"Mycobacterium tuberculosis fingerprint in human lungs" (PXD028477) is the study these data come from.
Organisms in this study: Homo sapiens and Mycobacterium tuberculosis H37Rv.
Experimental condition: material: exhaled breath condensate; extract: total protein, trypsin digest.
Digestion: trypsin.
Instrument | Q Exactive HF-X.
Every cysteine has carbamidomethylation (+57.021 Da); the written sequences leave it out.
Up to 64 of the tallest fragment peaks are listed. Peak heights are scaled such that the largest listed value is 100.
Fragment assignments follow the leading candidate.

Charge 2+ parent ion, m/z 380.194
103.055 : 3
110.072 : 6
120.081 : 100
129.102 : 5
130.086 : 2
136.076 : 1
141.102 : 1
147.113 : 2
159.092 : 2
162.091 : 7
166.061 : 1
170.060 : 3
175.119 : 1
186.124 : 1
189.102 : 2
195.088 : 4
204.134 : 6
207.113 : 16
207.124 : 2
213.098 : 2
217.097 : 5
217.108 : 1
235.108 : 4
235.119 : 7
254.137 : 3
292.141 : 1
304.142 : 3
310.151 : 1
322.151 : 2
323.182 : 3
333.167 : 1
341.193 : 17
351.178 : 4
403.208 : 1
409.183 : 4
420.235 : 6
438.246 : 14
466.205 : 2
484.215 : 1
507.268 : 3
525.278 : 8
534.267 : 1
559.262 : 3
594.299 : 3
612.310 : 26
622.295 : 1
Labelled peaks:
147.113,y1
204.134,y2
341.193,y3
438.246,y4
525.278,y5
612.310,y6
235.108,b2
129.102,y1-H2O
130.086,y1-NH3
186.124,y2-H2O
323.182,y3-H2O
420.235,y4-H2O
507.268,y5-H2O
254.137,y5-H2O++
594.299,y6-H2O
217.097,b2-H2O
207.113,a2
195.088,int HG
207.124,int PH-CO
235.119,int PH
292.141,int PHG
304.142,int SPH-H2O
322.151,int SPH
409.183,int SSPH
110.072,imm. H
120.081,imm. F
Candidates, best first:
- FSSPHGK [0.99]
Chemical formula: C34H50N10O10
Share of listed intensity explained: 86%
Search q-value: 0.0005
Protein match: Serotransferrin (TF, P02787)
Measured neutral mass: 758.373 Da
Peptide ends: one end was not made by the enzyme